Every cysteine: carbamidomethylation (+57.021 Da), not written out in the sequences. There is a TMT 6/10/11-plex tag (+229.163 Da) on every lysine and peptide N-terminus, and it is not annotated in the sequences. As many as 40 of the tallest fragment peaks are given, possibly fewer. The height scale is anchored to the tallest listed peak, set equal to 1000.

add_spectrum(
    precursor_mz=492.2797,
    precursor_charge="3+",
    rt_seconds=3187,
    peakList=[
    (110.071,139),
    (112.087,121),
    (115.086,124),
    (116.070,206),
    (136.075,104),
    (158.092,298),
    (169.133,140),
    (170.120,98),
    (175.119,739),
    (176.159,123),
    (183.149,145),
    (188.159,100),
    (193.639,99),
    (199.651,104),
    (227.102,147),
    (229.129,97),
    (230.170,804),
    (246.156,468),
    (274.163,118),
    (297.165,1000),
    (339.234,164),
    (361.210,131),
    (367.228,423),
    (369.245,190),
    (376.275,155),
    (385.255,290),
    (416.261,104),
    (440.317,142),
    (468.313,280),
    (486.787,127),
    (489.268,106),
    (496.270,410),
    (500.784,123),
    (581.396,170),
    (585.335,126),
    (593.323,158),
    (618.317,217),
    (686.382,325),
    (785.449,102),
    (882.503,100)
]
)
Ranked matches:
1. HEPPVTAEPIR, probability 0.99
Modifications: only the fixed ones
Formula: C63[13C]4H108N17[15N]O19
Error: +2.0 ppm
Share of listed intensity explained: 59%
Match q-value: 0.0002
Observed mass: 1473.817 Da
Explained peaks: 110.071 imm(H), 112.087 imm(R-NH3), 158.092 y1-NH3, 175.119 y1, 227.102 internal-EP, 230.170 tag ion, 297.165 b3++, 339.234 a1, 367.228 b1, 385.255 y3, 496.270 b2, 585.335 y5, 593.323 b3, 686.382 y6, 785.449 y7, 882.503 y8

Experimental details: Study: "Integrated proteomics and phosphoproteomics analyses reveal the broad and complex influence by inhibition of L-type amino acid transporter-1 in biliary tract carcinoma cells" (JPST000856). The material is from Homo sapiens. Conditions of this sample: strain: KKU-213; material: biliary tract cancer cells; extract: whole proteome. Peptides were produced with trypsin as the protease. Recorded on Q Exactive.